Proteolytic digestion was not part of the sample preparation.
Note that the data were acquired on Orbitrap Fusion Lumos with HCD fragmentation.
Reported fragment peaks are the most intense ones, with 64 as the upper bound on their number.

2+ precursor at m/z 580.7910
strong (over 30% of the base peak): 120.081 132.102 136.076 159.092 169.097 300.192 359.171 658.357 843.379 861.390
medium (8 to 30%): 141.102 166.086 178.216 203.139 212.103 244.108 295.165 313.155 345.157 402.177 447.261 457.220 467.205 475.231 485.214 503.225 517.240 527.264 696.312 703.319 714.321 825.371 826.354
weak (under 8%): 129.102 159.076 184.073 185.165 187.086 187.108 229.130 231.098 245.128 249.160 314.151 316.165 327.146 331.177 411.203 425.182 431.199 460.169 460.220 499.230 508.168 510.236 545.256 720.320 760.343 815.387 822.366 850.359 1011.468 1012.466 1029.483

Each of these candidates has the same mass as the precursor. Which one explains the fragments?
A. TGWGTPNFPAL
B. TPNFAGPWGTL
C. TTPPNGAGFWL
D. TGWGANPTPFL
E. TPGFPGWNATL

Candidate A. Ion types: b and y; matched: 12 for A, 4 for B, 2 for C, 5 for D and 2 for E.

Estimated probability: 0.99
Explained peaks: 120.081 = imm(F), 132.102 = y1, 141.102 = PA-CO internal, 159.076 = b2, 159.092 = imm(W), 169.097 = PA internal, 203.139 = y2, 212.103 = PN internal, 244.108 = GW internal, 245.128 = FP internal, 300.192 = y3, 316.165 = FPA internal, 327.146 = b3-H2O, 345.157 = b3, 359.171 = PNF internal, 402.177 = b4, 447.261 = y4, 460.220 = TPNF internal, 475.231 = a5, 485.214 = b5-H2O, 503.225 = b5, 527.264 = PNFPA internal, 658.357 = y6, 696.312 = b7-H2O, 714.321 = b7, 843.379 = b8-H2O, 861.390 = b8, 1011.468 = b10-H2O, 1029.483 = b10